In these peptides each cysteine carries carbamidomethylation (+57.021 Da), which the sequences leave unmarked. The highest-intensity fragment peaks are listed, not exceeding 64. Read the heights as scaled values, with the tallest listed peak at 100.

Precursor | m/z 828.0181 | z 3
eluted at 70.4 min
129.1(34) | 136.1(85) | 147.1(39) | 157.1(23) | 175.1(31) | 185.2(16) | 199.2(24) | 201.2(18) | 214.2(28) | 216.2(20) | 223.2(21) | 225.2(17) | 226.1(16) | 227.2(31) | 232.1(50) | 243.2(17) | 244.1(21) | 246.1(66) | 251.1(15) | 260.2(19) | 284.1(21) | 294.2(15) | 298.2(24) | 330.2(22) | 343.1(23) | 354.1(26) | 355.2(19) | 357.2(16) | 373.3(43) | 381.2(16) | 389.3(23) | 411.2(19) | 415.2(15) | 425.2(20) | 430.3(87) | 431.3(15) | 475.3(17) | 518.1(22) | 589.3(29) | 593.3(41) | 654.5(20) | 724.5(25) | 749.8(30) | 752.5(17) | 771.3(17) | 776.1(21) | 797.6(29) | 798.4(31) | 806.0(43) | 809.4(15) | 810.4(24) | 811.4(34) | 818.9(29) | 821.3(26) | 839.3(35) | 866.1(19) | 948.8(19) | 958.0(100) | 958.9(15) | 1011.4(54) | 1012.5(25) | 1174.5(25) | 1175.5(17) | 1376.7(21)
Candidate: CVEEAYSLLNEYGDDMYGPEK (prob. 98%)
Backbone bonds with an ion: 11 of 20 | Organism: Homo sapiens | Observed mass: 2481.032 Da
Explained peaks: y4 (430.3), immonium Y (136.1), y9 (1011.4), a2 (232.1), y3 (373.3), y5 (593.3), y1 (147.1), y7 or b7 (839.3), y1-H2O (129.1), b5 (589.3), b7-H2O or y7-H2O (821.3), y10 (1174.5), y9 iso1 (1012.5), b3 (389.3), b4 (518.1), y15++ (866.1), b2 (260.2), y10 iso1 (1175.5), y4 iso1 (431.3)

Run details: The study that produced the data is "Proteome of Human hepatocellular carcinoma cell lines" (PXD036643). Sample from Homo sapiens. Recorded for this sample: run type: fraction series; strain: HCCLM3; material: cultured cells; health: hepatocellular carcinoma; medium: DMEM with 10% fetal bovine serum; extract: whole-cell lysate tryptic peptides, high-pH reversed-phase fractionated; fraction: 3. Peptides were produced with trypsin as the protease. Instrument: Q Exactive HF (fragmentation by HCD). Low-resolution MS/MS; allow 0.5 m/z on fragment masses.